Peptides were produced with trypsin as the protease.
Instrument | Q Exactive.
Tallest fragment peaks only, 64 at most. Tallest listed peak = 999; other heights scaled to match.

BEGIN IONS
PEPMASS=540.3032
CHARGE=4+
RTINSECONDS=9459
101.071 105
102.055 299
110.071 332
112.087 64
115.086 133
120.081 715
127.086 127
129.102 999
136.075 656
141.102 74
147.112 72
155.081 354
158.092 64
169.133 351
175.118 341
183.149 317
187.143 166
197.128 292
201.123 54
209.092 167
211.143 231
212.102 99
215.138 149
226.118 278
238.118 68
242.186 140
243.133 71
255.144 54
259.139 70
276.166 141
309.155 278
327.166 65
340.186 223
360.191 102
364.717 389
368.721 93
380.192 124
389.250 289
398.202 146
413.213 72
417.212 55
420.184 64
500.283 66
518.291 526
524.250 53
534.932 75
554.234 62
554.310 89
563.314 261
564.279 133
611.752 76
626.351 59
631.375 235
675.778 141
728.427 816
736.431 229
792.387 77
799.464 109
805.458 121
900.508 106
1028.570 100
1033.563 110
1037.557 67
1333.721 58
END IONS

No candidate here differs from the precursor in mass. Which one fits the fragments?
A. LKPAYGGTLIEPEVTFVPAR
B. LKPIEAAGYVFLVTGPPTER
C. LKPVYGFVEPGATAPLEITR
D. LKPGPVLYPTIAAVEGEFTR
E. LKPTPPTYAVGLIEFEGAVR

Best fit: C

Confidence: 0.99
Peak assignments:
ion	m/z
y6	728.427
F immonium	120.081
Y immonium	136.075
y4	518.291
y6^2	364.717
internal-PG	155.081
internal-PV-CO	169.133
y1	175.118
E immonium	102.055
internal-PV	197.128
y3	389.250
internal-PGA	226.118
y11^2	563.314
y5	631.375
b4-NH3^2	211.143
internal-PLE	340.186
internal-IT-CO	187.143
internal-IT	215.138
internal-PGATA	398.202
y2	276.166
b2	242.186
internal-PVYGF	564.279
internal-PG-CO	127.086
b7	805.458
b9	1033.563
y7	799.464
y8	900.508
internal-PVY	360.191
y10	1028.570
y11-H2O^2	554.310
internal-LE	243.133
y2-NH3	259.139
y4-H2O	500.283
internal-PGAT	327.166
R-NH3 immonium	112.087
y1-NH3	158.092
internal-PVYG	417.212